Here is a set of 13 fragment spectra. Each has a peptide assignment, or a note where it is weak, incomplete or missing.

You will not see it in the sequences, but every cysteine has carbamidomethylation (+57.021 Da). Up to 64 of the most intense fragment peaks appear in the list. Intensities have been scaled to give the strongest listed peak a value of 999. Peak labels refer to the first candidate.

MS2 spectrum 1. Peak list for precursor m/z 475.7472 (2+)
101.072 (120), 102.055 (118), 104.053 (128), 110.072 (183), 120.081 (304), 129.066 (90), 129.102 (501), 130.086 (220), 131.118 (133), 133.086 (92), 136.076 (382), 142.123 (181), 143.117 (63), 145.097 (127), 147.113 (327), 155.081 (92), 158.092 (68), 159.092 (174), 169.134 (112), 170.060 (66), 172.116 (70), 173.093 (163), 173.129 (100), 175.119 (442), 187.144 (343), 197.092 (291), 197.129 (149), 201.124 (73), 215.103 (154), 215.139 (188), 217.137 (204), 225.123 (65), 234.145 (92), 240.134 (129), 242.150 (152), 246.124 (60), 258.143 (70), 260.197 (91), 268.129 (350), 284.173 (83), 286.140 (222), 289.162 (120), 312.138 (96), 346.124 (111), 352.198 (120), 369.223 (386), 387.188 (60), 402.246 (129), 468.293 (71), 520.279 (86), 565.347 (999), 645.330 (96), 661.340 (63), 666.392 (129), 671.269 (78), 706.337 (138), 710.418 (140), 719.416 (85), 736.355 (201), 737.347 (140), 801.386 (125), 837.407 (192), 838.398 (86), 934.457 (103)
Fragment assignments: y1 (147.113); y2 (260.197); y4 (520.279); y6 (736.355); y7 (837.407); b2 (215.139); y1-H2O (129.102); y1-NH3 (130.086); b2-H2O (197.129); a2 (187.144); imm(E) (102.055); imm(M) (104.053)
Potential peptides:
1. ITTDEMIK - almost certain
Molecular formula: C40H71N9O15S
Precursor error: +0.9 ppm
Bonds covered: 5 of 7
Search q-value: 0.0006
Measured neutral mass: 949.480 Da
Order taken from the database: T3-D4, E5-M6

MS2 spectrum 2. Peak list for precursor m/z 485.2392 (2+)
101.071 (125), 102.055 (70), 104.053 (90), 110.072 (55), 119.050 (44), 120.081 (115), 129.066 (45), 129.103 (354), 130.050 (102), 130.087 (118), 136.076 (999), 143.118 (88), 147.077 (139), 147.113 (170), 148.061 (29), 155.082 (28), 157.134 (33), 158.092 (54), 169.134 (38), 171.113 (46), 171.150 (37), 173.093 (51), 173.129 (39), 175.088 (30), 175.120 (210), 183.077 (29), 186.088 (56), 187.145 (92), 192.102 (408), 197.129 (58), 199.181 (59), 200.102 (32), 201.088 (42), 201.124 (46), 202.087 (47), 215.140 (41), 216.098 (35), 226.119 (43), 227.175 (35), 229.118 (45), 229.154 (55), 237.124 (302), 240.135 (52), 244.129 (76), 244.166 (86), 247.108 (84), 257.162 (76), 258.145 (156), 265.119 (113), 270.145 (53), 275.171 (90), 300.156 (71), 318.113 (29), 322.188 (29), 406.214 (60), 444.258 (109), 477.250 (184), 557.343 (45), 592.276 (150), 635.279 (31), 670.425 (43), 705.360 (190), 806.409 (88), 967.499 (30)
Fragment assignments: y1 (147.113); y2 (275.171); y3 (406.214); y4 (477.250); y5 (592.276); y6 (705.360); y7 (806.409); b2 (265.119); y1-H2O (129.103); y1-NH3 (130.087); y2-H2O (257.162); y2-NH3 (258.145); b2-H2O (247.108); a2 (237.124); internal-TI-CO (187.145); internal-TI-H2O (197.129); internal-ID-CO (201.124); internal-TI (215.140); internal-ID (229.118); internal-IDA (300.156); internal-DAM (318.113); imm(Q) (101.071); imm(M) (104.053); imm(Y) (136.076)
Potential peptides:
1. YTIDAMQK - almost certain
Molecular formula: C42H68N10O14S
Precursor error: +0.1 ppm
Bonds covered: 7 of 7
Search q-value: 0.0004
Measured neutral mass: 968.464 Da
Order taken from the database: none

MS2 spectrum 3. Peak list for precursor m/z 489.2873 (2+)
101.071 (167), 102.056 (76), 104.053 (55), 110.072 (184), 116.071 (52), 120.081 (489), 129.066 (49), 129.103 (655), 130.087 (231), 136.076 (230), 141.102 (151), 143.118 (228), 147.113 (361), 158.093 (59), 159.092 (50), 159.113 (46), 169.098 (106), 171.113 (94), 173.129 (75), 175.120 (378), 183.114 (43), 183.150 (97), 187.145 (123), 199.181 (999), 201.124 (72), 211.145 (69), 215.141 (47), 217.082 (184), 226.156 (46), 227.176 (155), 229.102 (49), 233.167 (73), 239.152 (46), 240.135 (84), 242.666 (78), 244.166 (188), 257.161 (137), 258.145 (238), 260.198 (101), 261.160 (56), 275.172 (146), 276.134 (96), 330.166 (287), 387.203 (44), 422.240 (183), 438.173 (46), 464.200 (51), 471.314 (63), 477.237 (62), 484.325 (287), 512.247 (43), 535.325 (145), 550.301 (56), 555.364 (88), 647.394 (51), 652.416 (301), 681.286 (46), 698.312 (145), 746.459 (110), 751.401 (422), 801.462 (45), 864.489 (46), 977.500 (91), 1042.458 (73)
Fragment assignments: y1 (147.113); y2 (275.172); y3 (422.240); y4 (535.325); y6 (751.401); y7 (864.489); b2 (227.176); y1-H2O (129.103); y1-NH3 (130.087); y2-H2O (257.161); y2-NH3 (258.145); a2 (199.181); internal-ISE (330.166); internal-SELF (477.237); imm(Q) (101.071); imm(E) (102.056); imm(F) (120.081)
Potential peptides:
1. LISELFQK - almost certain
Molecular formula: C46H76N10O13
Precursor error: +0.7 ppm
Bonds covered: 6 of 7
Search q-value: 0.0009
Measured neutral mass: 976.560 Da
Order taken from the database: S3-E4

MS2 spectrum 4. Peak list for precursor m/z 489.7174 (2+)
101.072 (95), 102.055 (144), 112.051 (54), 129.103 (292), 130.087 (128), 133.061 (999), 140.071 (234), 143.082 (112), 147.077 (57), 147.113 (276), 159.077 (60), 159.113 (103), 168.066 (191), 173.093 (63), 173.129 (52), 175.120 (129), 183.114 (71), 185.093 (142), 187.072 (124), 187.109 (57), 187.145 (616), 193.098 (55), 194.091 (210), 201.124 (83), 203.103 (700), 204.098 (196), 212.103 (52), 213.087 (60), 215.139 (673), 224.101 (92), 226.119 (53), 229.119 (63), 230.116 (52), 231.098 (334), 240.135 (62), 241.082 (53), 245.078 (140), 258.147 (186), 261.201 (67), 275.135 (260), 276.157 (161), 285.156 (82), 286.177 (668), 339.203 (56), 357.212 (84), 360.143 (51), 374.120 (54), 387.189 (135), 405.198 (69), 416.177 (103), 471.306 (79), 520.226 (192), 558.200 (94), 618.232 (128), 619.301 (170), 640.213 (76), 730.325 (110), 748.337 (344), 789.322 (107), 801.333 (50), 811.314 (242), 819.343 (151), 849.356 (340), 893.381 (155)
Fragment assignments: y1 (147.113); y2 (276.157); y3 (405.198); y4 (520.226); y5 (619.301); y6 (748.337); b2 (231.098); b3 (360.143); y1-H2O (129.103); y1-NH3 (130.087); y2-H2O (258.147); y3-H2O (387.189); y6-H2O (730.325); b2-H2O (213.087); a2 (203.103); internal-DEE (374.120); imm(E) (102.055)
Potential peptides:
1. TEEVDEEK - almost certain
Molecular formula: C39H63N9O20
Precursor error: +1.3 ppm
Bonds covered: 6 of 7
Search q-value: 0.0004
Measured neutral mass: 977.420 Da
Order taken from the database: T1-E2

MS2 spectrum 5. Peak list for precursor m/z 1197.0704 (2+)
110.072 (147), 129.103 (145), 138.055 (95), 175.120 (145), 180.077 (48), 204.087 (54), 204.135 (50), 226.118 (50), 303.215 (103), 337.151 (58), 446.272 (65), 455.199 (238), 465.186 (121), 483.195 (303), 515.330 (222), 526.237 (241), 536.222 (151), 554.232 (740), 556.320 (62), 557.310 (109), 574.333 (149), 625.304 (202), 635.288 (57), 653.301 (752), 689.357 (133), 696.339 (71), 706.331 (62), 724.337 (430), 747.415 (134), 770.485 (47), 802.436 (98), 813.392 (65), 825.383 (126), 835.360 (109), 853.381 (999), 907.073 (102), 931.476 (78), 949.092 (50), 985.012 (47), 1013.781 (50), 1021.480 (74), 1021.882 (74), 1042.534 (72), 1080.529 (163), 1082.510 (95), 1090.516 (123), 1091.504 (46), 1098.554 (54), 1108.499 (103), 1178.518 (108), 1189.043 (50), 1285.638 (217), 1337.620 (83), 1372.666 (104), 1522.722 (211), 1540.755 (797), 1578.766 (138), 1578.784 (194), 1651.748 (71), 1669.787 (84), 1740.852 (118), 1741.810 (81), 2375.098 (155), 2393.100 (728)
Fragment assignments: y2 (204.135); y4 (446.272); y5 (574.333); y6 (689.357); y7 (802.436); y8 (931.476); y11 (1285.638); y12 (1372.666); y14 (1540.755); y15 (1669.787); y16 (1740.852); b6 (483.195); b7 (554.232); b8 (653.301); b9 (724.337); b10 (853.381); b12 (1021.480); b13 (1108.499); y1-H2O (129.103); y5-NH3 (557.310); y9-NH3 (1042.534); b6-H2O (465.186); b7-H2O (536.222); b8-H2O (635.288); b9-H2O (706.331); b10-H2O (835.360); a6 (455.199); a7 (526.237); a8 (625.304); a9 (696.339); a10 (825.383); imm(H) (110.072)
Potential peptides:
1. SGGSGHAVAEPASPEQELDQNKGK - almost certain
Molecular formula: C98H157N31O39
Precursor error: +0.3 ppm
Bonds covered: 13 of 23
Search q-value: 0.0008
Measured neutral mass: 2392.126 Da
Order taken from the database: S1-H6, P11-A12, P14-Q16, N21-K22, G23-K24

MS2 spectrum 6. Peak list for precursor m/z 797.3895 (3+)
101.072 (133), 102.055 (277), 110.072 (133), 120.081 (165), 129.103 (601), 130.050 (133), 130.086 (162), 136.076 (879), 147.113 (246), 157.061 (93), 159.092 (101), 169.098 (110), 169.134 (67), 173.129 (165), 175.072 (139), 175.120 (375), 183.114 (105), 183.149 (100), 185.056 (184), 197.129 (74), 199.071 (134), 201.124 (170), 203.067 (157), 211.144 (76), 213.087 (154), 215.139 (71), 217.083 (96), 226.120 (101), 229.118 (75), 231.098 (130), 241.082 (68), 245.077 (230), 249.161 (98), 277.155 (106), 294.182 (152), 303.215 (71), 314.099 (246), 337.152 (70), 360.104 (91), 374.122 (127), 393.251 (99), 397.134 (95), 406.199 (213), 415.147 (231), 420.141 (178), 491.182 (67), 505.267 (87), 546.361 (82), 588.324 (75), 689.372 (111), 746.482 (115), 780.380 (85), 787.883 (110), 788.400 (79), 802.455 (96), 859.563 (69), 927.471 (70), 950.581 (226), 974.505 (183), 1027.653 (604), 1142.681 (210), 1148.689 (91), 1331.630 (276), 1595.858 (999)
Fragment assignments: y1 (147.113); y5 (546.361); y7 (746.482); y8 (859.563); y10 (1027.653); y11 (1142.681); b2 (203.067); y1-H2O (129.103); y1-NH3 (130.086); b2-H2O (185.056); b3-H2O (314.099); b4-H2O (415.147); a2 (175.072); internal-DED (360.104); internal-EDE (374.122); imm(E) (102.055)
Potential peptides:
1. DSETVDEDEEVDPALTVGTIKK - highly likely
Molecular formula: C100H164N24O43
Precursor error: +3.5 ppm
Bonds covered: 7 of 21
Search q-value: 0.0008
Measured neutral mass: 2389.147 Da
Order taken from the database: D1-S2, E3-V11, P13-A14, T16-V17, G18-K21

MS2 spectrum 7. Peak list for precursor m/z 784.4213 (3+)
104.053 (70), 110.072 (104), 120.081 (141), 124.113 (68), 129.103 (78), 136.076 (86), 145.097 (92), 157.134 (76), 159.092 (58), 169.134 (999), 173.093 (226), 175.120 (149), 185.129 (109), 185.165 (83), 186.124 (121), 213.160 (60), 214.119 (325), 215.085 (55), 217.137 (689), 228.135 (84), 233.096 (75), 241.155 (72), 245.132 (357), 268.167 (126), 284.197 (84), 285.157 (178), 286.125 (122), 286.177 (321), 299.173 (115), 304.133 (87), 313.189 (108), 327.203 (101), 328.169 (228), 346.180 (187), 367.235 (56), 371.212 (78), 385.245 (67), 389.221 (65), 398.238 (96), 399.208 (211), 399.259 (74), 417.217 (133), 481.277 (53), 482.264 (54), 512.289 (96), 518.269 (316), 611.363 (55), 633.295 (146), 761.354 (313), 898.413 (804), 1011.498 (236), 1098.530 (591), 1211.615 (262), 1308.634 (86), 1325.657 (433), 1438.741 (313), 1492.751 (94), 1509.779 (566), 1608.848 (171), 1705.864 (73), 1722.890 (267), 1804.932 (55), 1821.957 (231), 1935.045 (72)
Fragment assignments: y1 (175.120); y4 (518.269); y5 (633.295); y6 (761.354); y7 (898.413); y8 (1011.498); y9 (1098.530); y10 (1211.615); y11 (1325.657); y12 (1438.741); y13 (1509.779); y14 (1608.848); y15 (1722.890); y16 (1821.957); y17 (1935.045); b2 (245.132); b3 (346.180); b4 (417.217); y11-NH3 (1308.634); y13-NH3 (1492.751); y15-NH3 (1705.864); y16-NH3 (1804.932); b3-H2O (328.169); b4-H2O (399.208); b5-H2O (512.289); b6-H2O (611.363); a2 (217.137); a4 (389.221); internal-TA-CO (145.097); internal-AL-CO (157.134); internal-TA (173.093); internal-AL (185.129); internal-LV-CO (185.165); internal-VN-CO (186.124); internal-LV (213.160); internal-VN (214.119); internal-MT-H2O (215.085); internal-LN (228.135); internal-MT (233.096); internal-TAL-H2O (268.167); internal-ALV (284.197); internal-NVA (285.157); internal-TAL (286.177); internal-ALN (299.173); internal-MTA (304.133); internal-VNV (313.189); internal-LVN (327.203); internal-TALV (385.245); internal-ALVN (398.238); imm(M) (104.053); imm(H) (110.072)
Potential peptides:
1. LMTALVNVALNLSIHQDNTQR - almost certain
Molecular formula: C100H171N31O32S
Precursor error: -0.3 ppm
Bonds covered: 17 of 20
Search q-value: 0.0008
Measured neutral mass: 2350.242 Da
Order taken from the database: L1-M2, N18-Q20

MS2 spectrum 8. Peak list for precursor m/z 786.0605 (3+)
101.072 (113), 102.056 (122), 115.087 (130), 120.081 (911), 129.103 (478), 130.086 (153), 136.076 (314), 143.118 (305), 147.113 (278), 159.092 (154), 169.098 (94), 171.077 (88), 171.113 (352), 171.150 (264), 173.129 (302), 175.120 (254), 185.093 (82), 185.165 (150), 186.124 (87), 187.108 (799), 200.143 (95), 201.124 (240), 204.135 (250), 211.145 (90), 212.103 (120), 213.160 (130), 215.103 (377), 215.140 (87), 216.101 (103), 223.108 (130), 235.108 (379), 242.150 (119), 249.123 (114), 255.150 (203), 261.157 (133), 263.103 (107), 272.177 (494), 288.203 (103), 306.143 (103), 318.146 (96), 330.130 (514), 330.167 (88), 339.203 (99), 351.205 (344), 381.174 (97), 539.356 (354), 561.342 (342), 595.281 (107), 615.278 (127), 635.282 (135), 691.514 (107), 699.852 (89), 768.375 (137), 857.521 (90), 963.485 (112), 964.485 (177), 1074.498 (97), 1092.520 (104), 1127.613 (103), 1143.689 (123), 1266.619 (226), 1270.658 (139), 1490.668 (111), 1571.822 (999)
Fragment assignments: y1 (147.113); y2 (261.157); y10 (1074.498); b2 (171.113); y1-H2O (129.103); y1-NH3 (130.086); b4-H2O (339.203); a2 (143.118); imm(E) (102.056)
Potential peptides:
1. AVVSLDPNLATSNAENLEDAANK - about even
Measured neutral mass: 2355.160 Da

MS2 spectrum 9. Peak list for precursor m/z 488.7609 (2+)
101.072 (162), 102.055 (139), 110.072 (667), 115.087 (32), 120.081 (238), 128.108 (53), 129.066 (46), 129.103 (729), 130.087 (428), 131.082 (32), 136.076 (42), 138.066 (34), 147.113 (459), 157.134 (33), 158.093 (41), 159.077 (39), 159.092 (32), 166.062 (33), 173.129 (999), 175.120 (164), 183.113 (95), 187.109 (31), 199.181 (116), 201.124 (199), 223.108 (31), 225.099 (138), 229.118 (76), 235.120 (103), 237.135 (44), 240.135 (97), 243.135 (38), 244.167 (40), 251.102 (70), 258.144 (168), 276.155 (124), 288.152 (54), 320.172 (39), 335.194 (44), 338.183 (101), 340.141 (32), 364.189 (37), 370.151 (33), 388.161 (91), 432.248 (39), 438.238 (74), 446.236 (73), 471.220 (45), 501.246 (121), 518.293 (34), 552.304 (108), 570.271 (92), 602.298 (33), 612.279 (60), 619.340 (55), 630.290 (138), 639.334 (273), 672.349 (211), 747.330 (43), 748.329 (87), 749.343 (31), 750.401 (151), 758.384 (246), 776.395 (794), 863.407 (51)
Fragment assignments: y1 (147.113); y2 (276.155); y4 (552.304); y5 (639.334); y5++ (320.172); y6 (776.395); y7++ (438.238); b2 (201.124); b3 (338.183); y1-H2O (129.103); y1-NH3 (130.087); y2-H2O (258.144); y6-H2O (758.384); b2-H2O (183.113); b5-H2O (570.271); a2 (173.129); internal-SY-CO (223.108); internal-HS (225.099); internal-VH (237.135); internal-LE (243.135); internal-SY (251.102); internal-SYL (364.189); internal-HSY-H2O (370.151); internal-HSY (388.161); internal-HSYL (501.246); imm(E) (102.055); imm(H) (110.072); imm(Y) (136.076)
Potential peptides:
1. TVHSYLEK - almost certain
Molecular formula: C44H69N11O14
Precursor error: +4.8 ppm
Bonds covered: 6 of 7
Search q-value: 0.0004
Measured neutral mass: 975.507 Da
Order taken from the database: Y5-L6

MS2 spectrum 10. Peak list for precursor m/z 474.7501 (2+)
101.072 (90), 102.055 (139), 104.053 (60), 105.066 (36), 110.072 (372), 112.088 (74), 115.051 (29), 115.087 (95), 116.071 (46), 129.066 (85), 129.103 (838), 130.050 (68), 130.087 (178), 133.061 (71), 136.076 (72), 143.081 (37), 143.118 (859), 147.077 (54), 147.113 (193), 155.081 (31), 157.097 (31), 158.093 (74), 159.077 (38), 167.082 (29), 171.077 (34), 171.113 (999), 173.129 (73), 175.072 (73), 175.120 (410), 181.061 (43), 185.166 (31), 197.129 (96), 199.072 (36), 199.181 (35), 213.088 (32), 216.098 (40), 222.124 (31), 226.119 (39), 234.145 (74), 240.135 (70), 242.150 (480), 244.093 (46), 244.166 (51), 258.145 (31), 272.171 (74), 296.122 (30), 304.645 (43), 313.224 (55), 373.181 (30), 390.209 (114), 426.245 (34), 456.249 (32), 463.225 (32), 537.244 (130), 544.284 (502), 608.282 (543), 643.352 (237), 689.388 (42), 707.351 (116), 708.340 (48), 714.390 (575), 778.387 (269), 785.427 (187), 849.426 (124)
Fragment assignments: y1 (175.120); y3 (390.209); y4 (537.244); y5 (608.282); y5++ (304.645); y6 (707.351); y7 (778.387); y8 (849.426); b2 (171.113); b3 (242.150); y1-NH3 (158.093); y3-NH3 (373.181); y5-CH4SO (544.284); y6-CH4SO (643.352); y7-CH4SO (714.390); y8-CH4SO (785.427); a2 (143.118); internal-AA-CO (115.087); internal-AA (143.081); internal-SQ (216.098); imm(Q) (101.072); imm(M) (104.053); imm(R-NH3) (112.088)
Potential peptides:
1. VAAVAM[+15.9949]SQR - almost certain
Molecular formula: C38H69N13O13S
Precursor error: -0.2 ppm
Bonds covered: 7 of 8
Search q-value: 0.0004
Measured neutral mass: 947.486 Da
Order taken from the database: S7-Q8

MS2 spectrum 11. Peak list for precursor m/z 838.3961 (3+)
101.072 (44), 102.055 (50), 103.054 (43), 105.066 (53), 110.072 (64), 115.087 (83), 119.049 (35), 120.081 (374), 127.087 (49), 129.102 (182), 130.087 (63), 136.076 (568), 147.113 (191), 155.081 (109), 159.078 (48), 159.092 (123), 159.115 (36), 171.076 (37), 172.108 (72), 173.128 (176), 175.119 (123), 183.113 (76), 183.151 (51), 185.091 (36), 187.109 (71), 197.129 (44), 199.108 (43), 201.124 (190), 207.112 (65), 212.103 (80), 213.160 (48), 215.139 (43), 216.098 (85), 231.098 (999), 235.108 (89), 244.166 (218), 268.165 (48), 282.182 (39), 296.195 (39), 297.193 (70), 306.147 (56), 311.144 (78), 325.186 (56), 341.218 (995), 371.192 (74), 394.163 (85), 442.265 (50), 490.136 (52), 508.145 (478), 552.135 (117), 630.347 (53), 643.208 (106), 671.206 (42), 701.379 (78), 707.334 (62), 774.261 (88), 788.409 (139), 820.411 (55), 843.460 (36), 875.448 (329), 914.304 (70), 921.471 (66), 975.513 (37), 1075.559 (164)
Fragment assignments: y1 (147.113); y2 (244.166); y7 (707.334); y8 (820.411); y9 (921.471); b7 (875.448); y1-H2O (129.102); y1-NH3 (130.087); b3-H2O++ (185.091); imm(E) (102.055); imm(F) (120.081)
Potential peptides:
1. KEELLFDDGDDIMATLGFGDSPK - highly likely
Molecular formula: C110H169N25O40S
Precursor error: -0.6 ppm
Bonds covered: 6 of 22
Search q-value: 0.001
Measured neutral mass: 2512.166 Da
Order taken from the database: K1-D7, D8-A14, G17-S21

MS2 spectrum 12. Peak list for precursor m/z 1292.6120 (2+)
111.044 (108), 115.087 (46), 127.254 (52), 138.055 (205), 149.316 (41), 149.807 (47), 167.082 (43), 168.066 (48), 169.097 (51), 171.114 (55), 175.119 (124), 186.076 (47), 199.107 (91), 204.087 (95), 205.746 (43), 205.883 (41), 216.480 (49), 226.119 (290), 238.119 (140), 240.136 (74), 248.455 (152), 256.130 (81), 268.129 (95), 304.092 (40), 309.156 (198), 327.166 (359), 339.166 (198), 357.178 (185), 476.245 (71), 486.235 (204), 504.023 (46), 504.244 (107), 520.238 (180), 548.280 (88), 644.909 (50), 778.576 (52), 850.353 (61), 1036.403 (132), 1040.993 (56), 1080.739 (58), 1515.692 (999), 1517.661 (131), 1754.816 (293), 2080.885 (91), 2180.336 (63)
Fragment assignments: y1 (175.119); y4 (520.238); y8 (850.353); y15 (1515.692); y18 (1754.816); y21++ (1040.993); b2 (199.107); b4 (357.178); b5 (504.244); b3-H2O (268.129); b4-H2O (339.166); b5-H2O (486.235); a2 (171.114); internal-PA (169.097); internal-PQ (226.119); internal-PSA-H2O (238.119); internal-PAA (240.136); internal-PSA (256.130); internal-PQT-H2O (309.156); internal-PQT (327.166)
Potential peptides:
1. TPSAFPQTPAAPPATLGEGSADTEDR - highly likely
Molecular formula: C110H170N30O42
Precursor error: +0.2 ppm
Bonds covered: 8 of 25
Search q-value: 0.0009
Measured neutral mass: 2583.209 Da
Order taken from the database: T1-P2, S3-A4, P6-T8, P9-A11, P12-E18, G19-D22, T23-D25

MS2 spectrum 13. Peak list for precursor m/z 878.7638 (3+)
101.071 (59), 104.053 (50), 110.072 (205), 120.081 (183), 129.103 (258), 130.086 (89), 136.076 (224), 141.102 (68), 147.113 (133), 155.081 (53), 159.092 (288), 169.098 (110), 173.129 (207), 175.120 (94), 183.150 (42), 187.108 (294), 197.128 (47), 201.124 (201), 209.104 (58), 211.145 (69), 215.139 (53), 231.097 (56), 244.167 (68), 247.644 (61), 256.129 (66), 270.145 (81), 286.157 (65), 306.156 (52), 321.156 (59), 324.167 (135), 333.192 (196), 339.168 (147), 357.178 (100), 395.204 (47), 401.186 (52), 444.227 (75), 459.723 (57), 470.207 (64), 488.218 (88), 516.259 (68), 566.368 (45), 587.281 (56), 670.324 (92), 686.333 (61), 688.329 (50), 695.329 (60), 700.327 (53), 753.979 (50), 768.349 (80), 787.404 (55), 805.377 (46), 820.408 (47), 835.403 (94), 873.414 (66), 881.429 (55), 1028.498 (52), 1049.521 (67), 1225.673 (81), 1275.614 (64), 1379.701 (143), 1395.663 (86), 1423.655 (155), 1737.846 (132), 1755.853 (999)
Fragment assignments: y1 (175.120); y7 (835.403); y9 (1049.521); y14 (1737.846); b2 (201.124); y3-NH3 (401.186); y8-H2O++ (459.723); y9-H2O++ (516.259); a2 (173.129); imm(M) (104.053); imm(H) (110.072); imm(F) (120.081)
Potential peptides:
1. VTCLDPNPHFEKFLTKSMAENR - about even
Measured neutral mass: 2633.270 Da

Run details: Sample from Homo sapiens. Cleavage enzyme: trypsin. Note that the instrument was Q Exactive. Peaks come from MaxQuant's processed lists, in which most multiply charged fragments are given as 1+.